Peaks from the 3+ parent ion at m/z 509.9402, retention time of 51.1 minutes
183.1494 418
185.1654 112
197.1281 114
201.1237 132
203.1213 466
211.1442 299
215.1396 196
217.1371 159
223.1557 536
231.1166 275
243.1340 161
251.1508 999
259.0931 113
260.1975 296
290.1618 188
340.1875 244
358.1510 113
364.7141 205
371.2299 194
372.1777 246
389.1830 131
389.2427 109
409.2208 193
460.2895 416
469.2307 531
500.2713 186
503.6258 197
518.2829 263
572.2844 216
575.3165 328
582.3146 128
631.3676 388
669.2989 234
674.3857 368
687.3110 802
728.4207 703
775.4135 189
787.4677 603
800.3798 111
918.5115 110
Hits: {"HLTGYDLPLEELK": 0.99}
Modifications: none
Chemical formula: C70H110N16O22
Error: +0.5 ppm
Bond coverage: 9 of 12
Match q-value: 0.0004
Observed mass: 1526.799 Da
Cleavage: one end was not made by the enzyme
Order not shown by the fragments: H1-L2, T3-G4, L12-K13
Annotated peaks: 183.1494 = internal LP-CO; 197.1281 = internal LT-H2O; 211.1442 = internal LP; 215.1396 = internal LT; 223.1557 = a2; 243.1340 = internal LE; 251.1508 = b2; 259.0931 = internal EE; 260.1975 = y2; 340.1875 = internal PLE; 364.7141 = y6++; 371.2299 = y3-H2O; 372.1777 = internal LEE; 389.2427 = y3; 409.2208 = b4; 469.2307 = internal PLEE; 500.2713 = y4-H2O; 518.2829 = y4; 572.2844 = b5; 582.3146 = internal PLEEL; 631.3676 = y5; 669.2989 = b6-H2O; 687.3110 = b6; 728.4207 = y6

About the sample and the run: The sample: organism: Escherichia coli prey with Bdellovibrio bacteriovorus predator; strain: B. bacteriovorus HD100 Δbd0875 on E. coli S17-1; material: empty bdelloplasts enriched by Percoll gradient; genotype: predator deletion of bd0875 (MIDAS adhesin). Digestion protease: trypsin. Fragmentation by HCD; spectra measured on Q Exactive.